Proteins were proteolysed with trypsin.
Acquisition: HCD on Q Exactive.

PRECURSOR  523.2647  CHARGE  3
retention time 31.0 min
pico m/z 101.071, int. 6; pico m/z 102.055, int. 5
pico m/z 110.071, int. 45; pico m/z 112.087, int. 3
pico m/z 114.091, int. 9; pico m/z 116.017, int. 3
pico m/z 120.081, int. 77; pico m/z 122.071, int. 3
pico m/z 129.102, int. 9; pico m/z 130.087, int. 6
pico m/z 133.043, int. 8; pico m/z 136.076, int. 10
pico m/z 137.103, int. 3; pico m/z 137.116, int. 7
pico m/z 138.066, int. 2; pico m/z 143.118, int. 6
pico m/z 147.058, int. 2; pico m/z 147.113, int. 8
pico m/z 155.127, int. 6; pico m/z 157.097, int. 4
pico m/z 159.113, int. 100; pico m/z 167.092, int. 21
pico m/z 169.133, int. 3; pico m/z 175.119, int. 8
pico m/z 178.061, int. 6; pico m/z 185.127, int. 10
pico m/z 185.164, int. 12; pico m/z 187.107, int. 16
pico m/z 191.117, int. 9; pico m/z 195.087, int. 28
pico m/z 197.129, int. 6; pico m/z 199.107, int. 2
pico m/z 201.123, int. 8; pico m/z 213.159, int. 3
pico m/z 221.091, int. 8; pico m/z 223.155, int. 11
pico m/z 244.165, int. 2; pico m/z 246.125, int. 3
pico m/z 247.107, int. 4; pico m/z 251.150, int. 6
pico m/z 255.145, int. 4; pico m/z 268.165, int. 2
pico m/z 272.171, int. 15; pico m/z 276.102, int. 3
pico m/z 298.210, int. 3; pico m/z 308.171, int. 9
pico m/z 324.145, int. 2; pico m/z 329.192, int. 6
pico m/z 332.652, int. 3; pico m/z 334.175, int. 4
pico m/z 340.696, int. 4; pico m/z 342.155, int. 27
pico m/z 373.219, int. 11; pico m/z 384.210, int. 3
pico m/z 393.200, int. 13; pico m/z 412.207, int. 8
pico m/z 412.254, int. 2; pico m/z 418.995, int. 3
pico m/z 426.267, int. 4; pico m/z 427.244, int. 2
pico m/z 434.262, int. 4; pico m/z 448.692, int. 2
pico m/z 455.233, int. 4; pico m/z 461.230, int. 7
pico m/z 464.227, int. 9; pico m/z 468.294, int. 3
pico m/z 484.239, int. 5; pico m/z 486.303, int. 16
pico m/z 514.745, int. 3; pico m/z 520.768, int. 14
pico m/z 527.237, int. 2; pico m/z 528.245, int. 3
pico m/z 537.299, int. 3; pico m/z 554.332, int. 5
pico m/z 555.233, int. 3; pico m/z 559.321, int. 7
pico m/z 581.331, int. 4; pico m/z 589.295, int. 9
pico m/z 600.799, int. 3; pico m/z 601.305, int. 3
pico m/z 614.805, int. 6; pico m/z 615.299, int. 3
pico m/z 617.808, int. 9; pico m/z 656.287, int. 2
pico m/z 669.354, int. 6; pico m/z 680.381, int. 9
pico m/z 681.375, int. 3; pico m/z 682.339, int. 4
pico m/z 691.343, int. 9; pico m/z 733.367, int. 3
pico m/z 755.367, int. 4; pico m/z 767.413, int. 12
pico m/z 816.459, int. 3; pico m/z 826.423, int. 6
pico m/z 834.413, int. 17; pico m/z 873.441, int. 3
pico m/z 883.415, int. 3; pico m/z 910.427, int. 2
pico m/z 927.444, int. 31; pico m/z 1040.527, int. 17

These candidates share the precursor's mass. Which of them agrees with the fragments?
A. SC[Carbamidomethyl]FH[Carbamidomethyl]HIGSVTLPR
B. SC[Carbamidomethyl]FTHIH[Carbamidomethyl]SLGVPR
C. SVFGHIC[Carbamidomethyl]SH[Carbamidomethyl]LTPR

Final answer: C, SVFGHIC[Carbamidomethyl]SH[Carbamidomethyl]LTPR. The matched b and y ions number 4 for A, 2 for B and 17 for C.

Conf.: 0.90
Annotation: 110.071 [immonium H]; 112.087 [immonium R-NH3]; 120.081 [immonium F]; 133.043 [immonium C(cam)]; 159.113 [a2]; 167.092 [internal-GH-CO]; 175.119 [y1]; 187.107 [b2]; 195.087 [internal-GH]; 199.107 [internal-TP]; 223.155 [internal-HI-CO]; 251.150 [internal-HI]; 255.145 [y2-NH3]; 272.171 [y2]; 308.171 [internal-H[Carbamidomethyl]L]; 334.175 [b3]; 340.696 [y5++]; 342.155 [internal-FGH]; 373.219 [y3]; 384.210 [y6++]; 412.207 [y10+++]; 461.230 [y11+++]; 464.227 [y7++]; 468.294 [y4-H2O]; 486.303 [y4]; 520.768 [y8++]; 555.233 [internal-IC[Carbamidomethyl]SH[Carbamidomethyl]]; 589.295 [y9++]; 617.808 [y10++]; 680.381 [y5]; 682.339 [y11-H2O++]; 691.343 [y11++]; 767.413 [y6]; 910.427 [y7-NH3]; 927.444 [y7]; 1040.527 [y8]